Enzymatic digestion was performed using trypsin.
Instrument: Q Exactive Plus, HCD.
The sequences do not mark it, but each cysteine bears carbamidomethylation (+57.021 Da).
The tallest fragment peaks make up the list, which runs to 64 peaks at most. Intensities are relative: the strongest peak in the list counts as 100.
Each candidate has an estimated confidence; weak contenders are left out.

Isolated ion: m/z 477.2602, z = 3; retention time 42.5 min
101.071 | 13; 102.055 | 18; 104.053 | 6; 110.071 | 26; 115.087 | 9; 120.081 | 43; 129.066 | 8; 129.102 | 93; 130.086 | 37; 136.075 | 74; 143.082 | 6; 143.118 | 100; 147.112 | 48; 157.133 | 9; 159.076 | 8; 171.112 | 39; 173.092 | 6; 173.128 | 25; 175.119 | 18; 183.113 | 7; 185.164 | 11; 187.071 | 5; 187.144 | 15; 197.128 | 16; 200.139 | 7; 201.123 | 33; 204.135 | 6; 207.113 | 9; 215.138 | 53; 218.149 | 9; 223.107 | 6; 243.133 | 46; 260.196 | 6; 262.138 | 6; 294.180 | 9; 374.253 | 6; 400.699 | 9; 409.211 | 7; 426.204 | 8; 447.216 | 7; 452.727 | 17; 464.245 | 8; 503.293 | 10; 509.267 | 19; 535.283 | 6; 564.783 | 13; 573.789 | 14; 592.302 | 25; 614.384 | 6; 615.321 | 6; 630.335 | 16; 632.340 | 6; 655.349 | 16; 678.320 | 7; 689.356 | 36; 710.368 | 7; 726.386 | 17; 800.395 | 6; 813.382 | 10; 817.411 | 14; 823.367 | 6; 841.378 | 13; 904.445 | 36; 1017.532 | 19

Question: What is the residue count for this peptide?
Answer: The peptide has 13 residues.

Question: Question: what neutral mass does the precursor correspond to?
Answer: 1428.759 Da, where the mass equals 3 times (m/z − 1.00728).

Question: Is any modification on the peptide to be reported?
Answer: The answer is no.

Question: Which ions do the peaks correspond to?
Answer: 147.112 = y1 +K, 218.149 = y2 +A, 374.253 = y3 +R, 503.293 = y4 +E, 632.340 = y5 +E, 689.356 = y6 +G, 817.411 = y7 +Q, 409.211 = y7 2+, 904.445 = y8 +S, 452.727 = y8 2+, 1017.532 = y9 +L, 509.267 = y9 2+, 573.789 = y10 2+ +E, 630.335 = y11 2+ +I, 171.112 = b2 +AV, 129.102 = y1-H2O, 130.086 = y1-NH3, 200.139 = y2-H2O, 201.123 = y2-NH3, 800.395 = y7-NH3, 400.699 = y7-NH3 2+, 564.783 = y10-H2O 2+, 143.118 = a2, 159.076 = internal GE-CO, 187.071 = internal GE, 215.138 = internal IE-CO, 243.133 = internal IE, 101.071 = imm Q, 102.055 = imm E

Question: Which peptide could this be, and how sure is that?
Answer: AVIELSQGEERAK
Certainty: 0.99

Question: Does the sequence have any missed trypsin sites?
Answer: Count: 1. Location: after R11.

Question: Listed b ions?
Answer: b2.